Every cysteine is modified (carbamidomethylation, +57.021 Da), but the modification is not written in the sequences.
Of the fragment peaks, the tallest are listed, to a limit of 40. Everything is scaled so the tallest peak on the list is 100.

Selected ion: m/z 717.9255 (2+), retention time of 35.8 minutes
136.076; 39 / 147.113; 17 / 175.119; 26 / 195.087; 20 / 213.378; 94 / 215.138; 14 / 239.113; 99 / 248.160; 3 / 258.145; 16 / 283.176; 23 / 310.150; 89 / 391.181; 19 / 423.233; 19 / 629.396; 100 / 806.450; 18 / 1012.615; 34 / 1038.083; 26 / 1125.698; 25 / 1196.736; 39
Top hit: THAIGQVVPGKVTK
Estimated probability: 90%
Elemental formula: C64H111N19O18; Monoisotopic mass: 1433.8354 Da; Mass error: +0.7 ppm; Bond coverage: 6 of 13; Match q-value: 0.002; Observed mass: 1433.836 Da; Order not shown by the fragments: T1-H2, G5-V8, P9-V12
Identified fragments:
147.113,y1+
239.113,b2+
248.160,y2+
283.176,int(PGK)
310.150,b3+
423.233,b4+
629.396,y6+
806.450,b8+
1012.615,y10+
1125.698,y11+
1196.736,y12+

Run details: Digested with trypsin. Tandem mass spectra were obtained on Q Exactive.